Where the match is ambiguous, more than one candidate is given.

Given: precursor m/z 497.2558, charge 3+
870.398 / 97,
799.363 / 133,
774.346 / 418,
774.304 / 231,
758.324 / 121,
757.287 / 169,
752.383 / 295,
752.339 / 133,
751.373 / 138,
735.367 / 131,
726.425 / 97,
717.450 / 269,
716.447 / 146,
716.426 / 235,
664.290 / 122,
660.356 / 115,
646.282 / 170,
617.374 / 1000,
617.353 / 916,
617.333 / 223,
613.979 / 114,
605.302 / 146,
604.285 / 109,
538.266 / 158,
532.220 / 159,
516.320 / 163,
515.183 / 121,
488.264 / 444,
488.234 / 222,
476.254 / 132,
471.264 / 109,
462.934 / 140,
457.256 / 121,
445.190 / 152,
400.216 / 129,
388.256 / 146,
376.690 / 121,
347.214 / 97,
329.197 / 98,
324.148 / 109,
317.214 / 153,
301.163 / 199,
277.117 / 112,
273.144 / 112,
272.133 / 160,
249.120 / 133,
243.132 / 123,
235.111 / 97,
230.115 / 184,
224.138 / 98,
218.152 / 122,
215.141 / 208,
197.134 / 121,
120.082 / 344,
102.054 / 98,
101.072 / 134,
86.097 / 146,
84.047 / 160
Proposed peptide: LEDSSNQVTQAVAK - very high
Molecular formula: C61H104N18O25
Mass error: +2.4 ppm
Explained intensity: 28%
Bond coverage: 9 of 13
Organism: Homo sapiens
Measured neutral mass: 1488.746 Da
Residues the ladder does not order: L1-E2, D3-S4, N6-Q7, A13-K14
Assigned peaks:
  86.10 immonium L/I
  102.05 immonium E
  215.14 a2
  218.15 y2
  243.13 b2
  317.21 y3
  388.26 y4
  400.22 internal-VTQA
  445.19 b4
  471.26 y9-NH3²⁺
  516.32 y5
  532.22 b5
  617.35 y6
  716.43 y7
  757.29 b7-NH3

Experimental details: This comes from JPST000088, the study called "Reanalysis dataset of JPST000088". Sample source (organism): Homo sapiens. For digestion, trypsin was used. Run on TripleTOF 5600.